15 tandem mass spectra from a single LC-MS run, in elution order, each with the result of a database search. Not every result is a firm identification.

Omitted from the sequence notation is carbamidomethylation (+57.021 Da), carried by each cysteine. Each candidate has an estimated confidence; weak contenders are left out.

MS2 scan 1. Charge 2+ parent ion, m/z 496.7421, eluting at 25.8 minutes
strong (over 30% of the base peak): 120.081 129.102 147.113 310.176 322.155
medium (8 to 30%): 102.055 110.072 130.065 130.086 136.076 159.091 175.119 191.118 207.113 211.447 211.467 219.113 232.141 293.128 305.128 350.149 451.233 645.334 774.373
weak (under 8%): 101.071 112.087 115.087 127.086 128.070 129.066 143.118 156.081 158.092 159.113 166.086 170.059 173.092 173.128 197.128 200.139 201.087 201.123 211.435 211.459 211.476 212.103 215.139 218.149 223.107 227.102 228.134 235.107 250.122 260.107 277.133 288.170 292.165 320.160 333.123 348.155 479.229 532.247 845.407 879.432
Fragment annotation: y1 +R at 175.119 | y2 +G at 232.141 | y5 +NAD at 532.247 | y6 +L at 645.334 | y7 +E at 774.373 | y8 +A at 845.407 | b2 +FA at 219.113 | b3 +E at 348.155 | y1-NH3 at 158.092 | a2 at 191.118 | a3 at 320.160 | imm(E) at 102.055 | imm(R-NH3) at 112.087 | imm(F) at 120.081
Candidate sequences:
  FAELNADGR [almost certain, 99%]
PTMs: none
Elemental formula: C42H65N13O15
Theoretical neutral mass: 991.4723 Da
Precursor neutral mass: 991.470 Da

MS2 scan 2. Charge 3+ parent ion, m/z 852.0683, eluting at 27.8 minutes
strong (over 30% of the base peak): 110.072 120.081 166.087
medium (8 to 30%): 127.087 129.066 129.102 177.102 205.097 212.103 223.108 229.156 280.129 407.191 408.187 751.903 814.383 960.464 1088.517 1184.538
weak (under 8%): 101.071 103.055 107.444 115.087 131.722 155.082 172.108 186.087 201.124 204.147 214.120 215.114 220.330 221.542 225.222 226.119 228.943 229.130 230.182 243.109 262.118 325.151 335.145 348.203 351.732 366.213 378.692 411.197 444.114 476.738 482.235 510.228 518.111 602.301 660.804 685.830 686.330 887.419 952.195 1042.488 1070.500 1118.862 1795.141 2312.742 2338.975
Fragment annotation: y1 +F at 166.087 | y2 +G at 223.108 | y3 +G at 280.129 | y5 +GA at 408.187 | y11 at 960.464 | y12 +Q at 1088.517 | y16^2 at 685.830 | b2 +FG at 205.097 | b3 +G at 262.118 | b6 +PSR at 602.301 | b8 +PD at 814.383 | b11 +QGA at 1070.500 | b13 +GG at 1184.538 | b15-H2O^2 at 660.804 | a2 at 177.102 | GP-CO internal at 127.087 | GA internal at 129.066 | GP internal at 155.082 | QG internal at 186.087 | GGP internal at 212.103 | PQ internal at 226.119 | QGG internal at 243.109 | PGGAQ internal at 411.197 | imm(Q) at 101.071 | imm(F) at 120.081 | y16^2 M+1 at 686.330
Candidate sequences:
  FGGPSRPDQGAGGPGGAQGGRGPQGAGGF [highly likely, 90%]
PTMs: none
Elemental formula: C107H160N38O36
Theoretical neutral mass: 2553.1857 Da
Precursor neutral mass: 2553.183 Da

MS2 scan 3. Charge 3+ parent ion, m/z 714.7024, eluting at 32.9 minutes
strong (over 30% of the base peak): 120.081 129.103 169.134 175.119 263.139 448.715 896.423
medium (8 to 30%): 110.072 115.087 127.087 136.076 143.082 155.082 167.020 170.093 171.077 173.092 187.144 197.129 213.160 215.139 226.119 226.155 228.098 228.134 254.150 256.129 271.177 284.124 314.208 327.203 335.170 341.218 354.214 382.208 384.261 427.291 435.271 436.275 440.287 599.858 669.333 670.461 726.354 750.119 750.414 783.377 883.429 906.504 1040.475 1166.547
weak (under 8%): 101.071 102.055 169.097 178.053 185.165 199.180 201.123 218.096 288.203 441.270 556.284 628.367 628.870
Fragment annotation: y1 +R at 175.119 | y6 at 556.284 | y7 +P(+15.99) at 669.333 | y7^2 at 335.170 | y8 +G at 726.354 | y9 +G at 783.377 | y10 +P(+15.99) at 896.423 | y10^2 at 448.715 | y12 +GS at 1040.475 | b3 +VGP at 254.150 | b5 +AG at 382.208 | b9 at 750.414 | b11 +VG at 906.504 | a2 at 129.103 | a3 at 226.155 | a5 at 354.214 | GPA internal at 226.119 | P(+15.99)GG internal at 228.098 | GPT internal at 256.129 | GLVG internal at 327.203
Candidate sequences:
  VGPAGPTGLVGPVGSP(+15.99)GGP(+15.99)GGP(+15.99)GPR [less likely, 35%]
Precursor neutral mass: 2141.085 Da

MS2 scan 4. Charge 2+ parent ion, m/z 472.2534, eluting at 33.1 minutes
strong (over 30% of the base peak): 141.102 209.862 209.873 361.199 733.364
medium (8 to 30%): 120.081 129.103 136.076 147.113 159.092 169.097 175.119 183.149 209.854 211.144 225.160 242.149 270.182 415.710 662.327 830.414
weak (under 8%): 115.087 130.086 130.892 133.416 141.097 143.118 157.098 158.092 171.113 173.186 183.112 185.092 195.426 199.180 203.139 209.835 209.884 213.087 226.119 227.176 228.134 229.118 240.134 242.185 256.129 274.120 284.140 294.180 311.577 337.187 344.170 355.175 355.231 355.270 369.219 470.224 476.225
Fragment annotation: y1 +R at 175.119 | y2 +W at 361.199 | y3 +D at 476.225 | y5 +SV at 662.327 | y6 +A at 733.364 | y7 +P at 830.414 | y7^2 at 415.710 | b2 +LP at 211.144 | y1-NH3 at 158.092 | y2-NH3 at 344.170 | a2 at 183.149 | PAS internal at 256.129 | PASVD internal at 470.224 | imm(W) at 159.092
Candidate sequences:
  LPASVDWR [almost certain, 99%]
PTMs: none
Elemental formula: C43H66N12O12
Theoretical neutral mass: 942.4923 Da
Precursor neutral mass: 942.492 Da

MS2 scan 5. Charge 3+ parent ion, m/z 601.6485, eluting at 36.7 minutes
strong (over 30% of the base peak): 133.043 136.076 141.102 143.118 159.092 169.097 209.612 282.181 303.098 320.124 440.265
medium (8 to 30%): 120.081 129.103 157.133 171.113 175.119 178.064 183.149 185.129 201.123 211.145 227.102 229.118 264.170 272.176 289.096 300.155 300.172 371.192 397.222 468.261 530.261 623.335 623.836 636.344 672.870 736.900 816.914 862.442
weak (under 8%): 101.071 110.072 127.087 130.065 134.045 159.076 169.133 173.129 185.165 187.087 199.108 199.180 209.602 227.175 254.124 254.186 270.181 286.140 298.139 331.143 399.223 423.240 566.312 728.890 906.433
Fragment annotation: y1 +R at 175.119 | y5 at 636.344 | y7 +PE at 862.442 | y9^2 +RL at 566.312 | y10^2 +N at 623.335 | y11^2 +V at 672.870 | y12^2 +Q at 736.900 | y13^2 +C at 816.914 | b2 +GL at 171.113 | b3 +C at 331.143 | a2 at 143.118 | imm(Q) at 101.071 | imm(C(cam)) at 133.043 | imm(Y) at 136.076 | imm(C(cam)) M+1 at 134.045 | y10^2 M+1 at 623.836
Candidate sequences:
  GLCQVNRLPEALNYR [highly likely, 95%]
PTMs: only the fixed ones
Elemental formula: C77H127N25O23S
Theoretical neutral mass: 1801.9257 Da
Precursor neutral mass: 1801.924 Da

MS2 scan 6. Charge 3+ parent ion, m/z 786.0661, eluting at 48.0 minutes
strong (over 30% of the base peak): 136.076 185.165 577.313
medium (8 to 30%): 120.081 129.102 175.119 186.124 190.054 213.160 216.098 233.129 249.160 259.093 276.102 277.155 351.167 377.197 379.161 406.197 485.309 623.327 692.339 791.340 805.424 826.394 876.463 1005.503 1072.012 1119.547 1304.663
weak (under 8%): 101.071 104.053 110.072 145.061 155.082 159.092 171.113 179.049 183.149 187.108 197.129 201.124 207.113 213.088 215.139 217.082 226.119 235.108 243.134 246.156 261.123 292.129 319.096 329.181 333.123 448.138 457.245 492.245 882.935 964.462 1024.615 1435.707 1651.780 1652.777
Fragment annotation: y1 +R at 175.119 | y2 +A at 246.156 | y3 +M at 377.197 | y5 +SI at 577.313 | y6 +D at 692.339 | y7 +L at 805.424 | y8 +A at 876.463 | y9 +E at 1005.503 | y10 +N at 1119.547 | y12 +GK at 1304.663 | y13 +M at 1435.707 | y15 +SE at 1651.780 | y15^2 at 826.394 | y16^2 +L at 882.935 | y17^2 +Y at 964.462 | y20^2 +SGA at 1072.012 | b2 +LV at 213.160 | a2 at 185.165 | SG internal at 145.061 | GK internal at 186.124 | VS internal at 187.108 | LS internal at 201.124 | AY-CO internal at 207.113 | SGA internal at 216.098 | SE internal at 217.082 | AY internal at 235.108 | YL-CO internal at 249.160 | YL internal at 277.155 | GAY internal at 292.129 | SGAY internal at 379.161 | imm(M) at 104.053 | imm(Y) at 136.076 | y15 M+1 at 1652.777
Candidate sequences:
  LVSGAYLSEMGKNEALDSIMAR selected as M+1 [highly likely, 90%]
PTMs: none
Elemental formula: C100H167N27O34S2
Theoretical neutral mass: 2354.1610 Da
Precursor neutral mass: 2355.176 Da (M+1 peak)

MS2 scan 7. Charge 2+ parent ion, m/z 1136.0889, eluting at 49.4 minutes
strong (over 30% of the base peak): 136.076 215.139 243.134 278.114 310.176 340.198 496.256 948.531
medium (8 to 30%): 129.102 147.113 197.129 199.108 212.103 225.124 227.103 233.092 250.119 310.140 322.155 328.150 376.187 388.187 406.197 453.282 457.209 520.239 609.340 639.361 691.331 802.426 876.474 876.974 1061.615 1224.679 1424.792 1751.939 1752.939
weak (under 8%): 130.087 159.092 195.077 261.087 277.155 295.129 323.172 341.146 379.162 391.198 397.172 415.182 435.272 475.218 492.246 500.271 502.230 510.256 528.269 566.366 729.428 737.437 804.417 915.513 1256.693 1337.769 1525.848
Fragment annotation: y1 +K at 147.113 | y2 +Y at 310.176 | y3 +W at 496.256 | y4 +I at 609.340 | y5 +K at 737.437 | y7 +PN at 948.531 | y8 +L at 1061.615 | y9 +Y at 1224.679 | y10 +L at 1337.769 | y11 +S at 1424.792 | y12 +T at 1525.848 | y14 +PE at 1751.939 | y14^2 at 876.474 | b2 +EL at 243.134 | b3 +Y at 406.197 | b4 +N at 520.239 | y1-H2O at 129.102 | y1-NH3 at 130.087 | b2-H2O at 225.124 | b3-H2O at 388.187 | b4-H2O at 502.230 | a2 at 215.139 | a4 at 492.246 | PE-CO internal at 199.108 | NP internal at 212.103 | PE internal at 227.103 | YN-CO internal at 250.119 | LY internal at 277.155 | YN internal at 278.114 | PET-H2O internal at 310.140 | PET internal at 328.150 | PNK internal at 340.198 | NPE internal at 341.146 | LYN internal at 391.198 | PETS internal at 415.182 | LPNK internal at 453.282 | PETSL internal at 528.269 | PNKIW internal at 639.361 | PETSLY internal at 691.331 | PNKIWY internal at 802.426 | imm(Y) at 136.076 | imm(W) at 159.092 | y14^2 M+1 at 876.974 | y14 M+1 at 1752.939
Candidate sequences:
  ELYNPETSLYLPNKIWYK [almost certain, 99%]
PTMs: none
Elemental formula: C109H159N23O30
Theoretical neutral mass: 2270.1623 Da
Precursor neutral mass: 2270.163 Da

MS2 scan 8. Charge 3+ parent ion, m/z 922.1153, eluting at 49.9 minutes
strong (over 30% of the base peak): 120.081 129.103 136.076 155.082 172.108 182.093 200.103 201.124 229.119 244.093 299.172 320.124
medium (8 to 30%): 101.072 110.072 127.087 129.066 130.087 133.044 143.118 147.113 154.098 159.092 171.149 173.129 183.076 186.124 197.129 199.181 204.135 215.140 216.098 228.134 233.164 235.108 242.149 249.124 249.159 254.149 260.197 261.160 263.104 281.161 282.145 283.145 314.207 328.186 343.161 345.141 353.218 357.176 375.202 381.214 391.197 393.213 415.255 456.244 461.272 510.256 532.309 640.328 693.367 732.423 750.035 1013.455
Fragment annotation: y1 +K at 147.113 | y2 +L at 260.197 | y4 +SN at 461.272 | y5 +A at 532.309 | y7 +SI at 732.423 | y18^2 at 1013.455 | b2 +QA at 200.103 | b3 +V at 299.172 | y1-H2O at 129.103 | y1-NH3 at 130.087 | b2-H2O at 182.093 | b2-NH3 at 183.076 | b3-H2O at 281.161 | b3-NH3 at 282.145 | b4-NH3 at 381.214 | b5-NH3 at 510.256 | a1 at 101.072 | a2 at 172.108 | VVE internal at 328.186 | imm(C(cam)) at 133.044
Candidate sequences:
  QAVVEIVN(+0.98)EICSESKDDDSIASNLK [about even, 50%]
  QAVVEIVNEICSESKDDDSIASNLK selected as M+1 [less likely, 35%]
Precursor neutral mass: 2763.324 Da

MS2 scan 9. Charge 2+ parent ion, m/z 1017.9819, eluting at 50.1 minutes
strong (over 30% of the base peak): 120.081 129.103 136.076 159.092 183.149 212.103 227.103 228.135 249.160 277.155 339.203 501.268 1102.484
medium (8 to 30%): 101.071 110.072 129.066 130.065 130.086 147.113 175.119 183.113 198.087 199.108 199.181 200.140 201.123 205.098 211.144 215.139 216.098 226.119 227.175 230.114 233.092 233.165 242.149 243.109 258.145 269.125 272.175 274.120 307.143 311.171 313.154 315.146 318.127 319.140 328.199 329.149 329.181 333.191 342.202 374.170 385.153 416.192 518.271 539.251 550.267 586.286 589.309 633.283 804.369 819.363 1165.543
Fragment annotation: y1 +K at 147.113 | y5 at 633.283 | y6 +W at 819.363 | y9 +GPE at 1102.484 | b2 +YL at 277.155 | y1-H2O at 129.103 | y1-NH3 at 130.086 | y2-NH3 at 258.145 | a2 at 249.160 | GNP internal at 269.125 | FGN internal at 319.140 | PLQ internal at 339.203 | FGNP internal at 416.192 | imm(Q) at 101.071 | imm(F) at 120.081 | imm(Y) at 136.076 | imm(W) at 159.092
Candidate sequences:
  YLFGNPLQGPEWNDEQK [more likely than not, 70%]
Precursor neutral mass: 2033.949 Da

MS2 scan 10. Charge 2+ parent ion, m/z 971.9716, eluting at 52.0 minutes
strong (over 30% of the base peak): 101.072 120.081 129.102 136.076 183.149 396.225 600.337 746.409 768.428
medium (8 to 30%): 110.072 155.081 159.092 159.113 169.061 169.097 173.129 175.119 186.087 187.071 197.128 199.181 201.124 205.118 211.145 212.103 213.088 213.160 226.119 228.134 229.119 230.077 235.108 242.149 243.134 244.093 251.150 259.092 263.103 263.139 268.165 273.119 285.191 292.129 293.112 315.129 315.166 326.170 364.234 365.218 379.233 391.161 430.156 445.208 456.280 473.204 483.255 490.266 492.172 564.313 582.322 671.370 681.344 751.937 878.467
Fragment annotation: y2 +SV at 205.118 | y6 at 600.337 | y7 +A at 671.370 | y8 +P at 768.428 | b2 +GE at 187.071 | b3 +Q at 315.129 | b4 +D at 430.156 | y3-H2O at 315.166 | y6-H2O at 582.322 | y9-H2O at 878.467 | b2-H2O at 169.061 | PLG internal at 268.165 | GQS internal at 273.119 | PAPL internal at 379.233 | QDF internal at 391.161 | PLGQ internal at 396.225 | PLGQS internal at 483.255 | PAPLGQ internal at 564.313 | imm(Q) at 101.072 | imm(F) at 120.081
Candidate sequences:
  GEQDFVEELQPAPLGQSV [highly likely, 85%]
PTMs: none
Elemental formula: C85H131N21O31
Theoretical neutral mass: 1941.9320 Da
Precursor neutral mass: 1941.929 Da

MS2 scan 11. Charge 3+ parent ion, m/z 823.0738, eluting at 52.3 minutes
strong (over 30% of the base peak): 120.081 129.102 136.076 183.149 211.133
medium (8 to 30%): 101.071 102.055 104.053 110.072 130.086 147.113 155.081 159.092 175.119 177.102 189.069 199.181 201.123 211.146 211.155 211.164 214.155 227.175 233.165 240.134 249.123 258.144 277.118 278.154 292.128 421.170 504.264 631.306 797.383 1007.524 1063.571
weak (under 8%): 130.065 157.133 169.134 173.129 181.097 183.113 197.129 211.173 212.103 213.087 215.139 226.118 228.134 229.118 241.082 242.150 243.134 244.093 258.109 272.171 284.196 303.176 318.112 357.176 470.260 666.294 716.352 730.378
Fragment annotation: y1 +K at 147.113 | y2 +M at 278.154 | y6 at 797.383 | y8 +PI at 1007.524 | y8^2 at 504.264 | b2 +MG at 189.069 | b3 +E at 318.112 | b6 +KGY at 666.294 | y1-H2O at 129.102 | y1-NH3 at 130.086 | QEV internal at 357.176 | YQE internal at 421.170 | PIYQE internal at 631.306 | PIYQEV internal at 730.378 | imm(Q) at 101.071 | imm(E) at 102.055 | imm(M) at 104.053 | imm(F) at 120.081 | imm(Y) at 136.076
Candidate sequences:
  MGEKGYKFEEFLPIYQEVMK selected as M+1 [highly likely, 90%]
PTMs: none
Elemental formula: C115H172N24O32S2
Theoretical neutral mass: 2465.2011 Da
Precursor neutral mass: 2466.200 Da (M+1 peak)

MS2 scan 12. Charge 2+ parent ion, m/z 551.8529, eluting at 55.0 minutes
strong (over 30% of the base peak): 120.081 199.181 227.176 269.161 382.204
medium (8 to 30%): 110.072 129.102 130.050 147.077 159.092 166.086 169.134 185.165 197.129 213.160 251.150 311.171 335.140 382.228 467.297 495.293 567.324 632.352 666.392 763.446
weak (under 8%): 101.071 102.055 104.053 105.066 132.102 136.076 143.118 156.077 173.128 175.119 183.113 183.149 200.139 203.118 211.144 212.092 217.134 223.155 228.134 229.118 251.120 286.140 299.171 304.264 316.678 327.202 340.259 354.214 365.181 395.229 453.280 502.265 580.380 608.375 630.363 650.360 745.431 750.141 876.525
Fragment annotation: y1 +L at 132.102 | y2 +H at 269.161 | y4 +AI at 453.280 | y5 +N at 567.324 | y6 +V at 666.392 | y7 +P at 763.446 | y7^2 at 382.228 | y8 +L at 876.525 | b2 +LL at 227.176 | b3 +L at 340.259 | y2-H2O at 251.150 | a2 at 199.181 | PV-CO internal at 169.134 | LP-CO internal at 183.149 | PV internal at 197.129 | LP internal at 211.144 | NAI internal at 299.171 | PVN internal at 311.171 | PVNAI internal at 495.293 | PVNAIH internal at 632.352 | imm(H) at 110.072
Candidate sequences:
  LLLPVNAIHL [almost certain, 99%]
PTMs: none
Elemental formula: C53H91N13O12
Theoretical neutral mass: 1101.6910 Da
Precursor neutral mass: 1101.691 Da

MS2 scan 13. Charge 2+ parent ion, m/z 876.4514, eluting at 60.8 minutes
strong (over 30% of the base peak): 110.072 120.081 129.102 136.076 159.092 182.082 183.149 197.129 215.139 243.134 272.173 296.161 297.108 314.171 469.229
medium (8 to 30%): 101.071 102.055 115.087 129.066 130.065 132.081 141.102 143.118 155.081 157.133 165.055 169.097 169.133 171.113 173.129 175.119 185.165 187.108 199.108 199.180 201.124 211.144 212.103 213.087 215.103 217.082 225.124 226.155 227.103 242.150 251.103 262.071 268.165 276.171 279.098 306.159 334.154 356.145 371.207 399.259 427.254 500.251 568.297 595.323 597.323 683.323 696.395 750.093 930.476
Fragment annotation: y1 +Y at 182.082 | y2 +D at 297.108 | b2 +EI at 243.134 | b3 +A at 314.171 | b4 +L at 427.254 | y2-H2O at 279.098 | b2-H2O at 225.124 | b3-H2O at 296.161 | b5-H2O at 595.323 | a1 at 102.055 | a2 at 215.139 | a4 at 399.259 | VD-CO internal at 187.108 | PE-CO internal at 199.108 | VD internal at 215.103 | KP internal at 226.155 | PE internal at 227.103 | FK internal at 276.171 | WF-CO internal at 306.159 | WF internal at 334.154 | PEE internal at 356.145 | ALW internal at 371.207 | PEEL internal at 469.229 | PEELV internal at 568.297 | PEELVD internal at 683.323 | imm(F) at 120.081 | imm(Y) at 136.076 | imm(W) at 159.092
Candidate sequences:
  EIALWFKPEELVDY [more likely than not, 65%]
Precursor neutral mass: 1750.888 Da

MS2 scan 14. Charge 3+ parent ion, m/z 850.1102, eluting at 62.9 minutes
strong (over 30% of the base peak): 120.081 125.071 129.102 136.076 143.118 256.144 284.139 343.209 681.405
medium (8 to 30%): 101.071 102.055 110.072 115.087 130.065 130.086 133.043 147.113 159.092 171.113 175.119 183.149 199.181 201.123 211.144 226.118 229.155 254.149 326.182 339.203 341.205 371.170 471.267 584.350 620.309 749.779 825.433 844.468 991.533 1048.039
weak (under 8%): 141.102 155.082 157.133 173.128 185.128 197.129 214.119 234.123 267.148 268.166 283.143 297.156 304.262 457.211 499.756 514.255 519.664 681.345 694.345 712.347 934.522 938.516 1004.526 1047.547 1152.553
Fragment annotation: y1 +R at 175.119 | y3 +PA at 343.209 | y4 +Q at 471.267 | y5 +L at 584.350 | y6 +P at 681.405 | y6^2 at 341.205 | y7 +Y at 844.468 | y8 +F at 991.533 | y18^2 at 1047.547 | b2 +GL at 171.113 | b3 +P at 268.166 | y3-NH3 at 326.182 | a2 at 143.118 | LP-CO internal at 183.149 | LP internal at 211.144 | VN internal at 214.119 | QP internal at 226.118 | PW-CO internal at 256.144 | PW internal at 284.139 | QPA internal at 297.156 | PLQ internal at 339.203 | PWS internal at 371.170 | imm(Q) at 101.071 | imm(E) at 102.055 | imm(F) at 120.081 | imm(Y) at 136.076 | imm(W) at 159.092
Candidate sequences:
  GLPWSAGEREIVNFFYPLQPAR selected as M+1 [more likely than not, 80%]
  GLPWSAGEREIVN(+0.98)FFYPLQPAR [less likely, 5%]
Precursor neutral mass: 2547.309 Da (M+1 peak)

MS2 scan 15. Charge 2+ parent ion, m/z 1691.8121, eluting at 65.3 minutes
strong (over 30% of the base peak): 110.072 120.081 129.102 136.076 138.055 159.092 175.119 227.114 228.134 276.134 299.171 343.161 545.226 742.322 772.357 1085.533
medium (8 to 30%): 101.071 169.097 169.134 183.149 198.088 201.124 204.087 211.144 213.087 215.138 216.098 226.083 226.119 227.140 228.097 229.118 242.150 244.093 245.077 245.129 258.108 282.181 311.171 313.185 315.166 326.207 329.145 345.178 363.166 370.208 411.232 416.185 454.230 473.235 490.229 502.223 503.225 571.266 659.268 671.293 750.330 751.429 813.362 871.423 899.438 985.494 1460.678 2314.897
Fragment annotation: y2 +HA at 227.114 | y4 +AI at 411.232 | y5 +C at 571.266 | y8 +TNL at 899.438 | y13 at 1460.678 | b2 +FQ at 276.134 | b3 +S at 363.166 | b5-H2O at 503.225 | AVQ internal at 299.171 | QAL internal at 313.185 | QEA internal at 329.145 | SSAV internal at 345.178 | AVQA internal at 370.208 | imm(Q) at 101.071 | imm(H) at 110.072 | imm(F) at 120.081 | imm(Y) at 136.076
Candidate sequences:
  FQSSAVQALQEASEAYLVGLFEDTNLCAIHA [about even, 60%]
Precursor neutral mass: 3381.610 Da

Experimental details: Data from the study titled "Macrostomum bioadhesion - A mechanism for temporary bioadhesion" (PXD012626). Organism(s): Macrostomum lignano. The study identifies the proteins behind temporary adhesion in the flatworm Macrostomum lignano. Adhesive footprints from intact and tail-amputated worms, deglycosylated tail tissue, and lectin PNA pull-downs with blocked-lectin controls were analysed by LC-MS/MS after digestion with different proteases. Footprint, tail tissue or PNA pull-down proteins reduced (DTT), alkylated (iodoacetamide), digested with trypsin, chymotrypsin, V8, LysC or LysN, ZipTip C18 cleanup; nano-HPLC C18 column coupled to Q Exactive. Sample details: strain: DV1. The peptides result from digestion with trypsin. Run on Q Exactive, fragmented with HCD.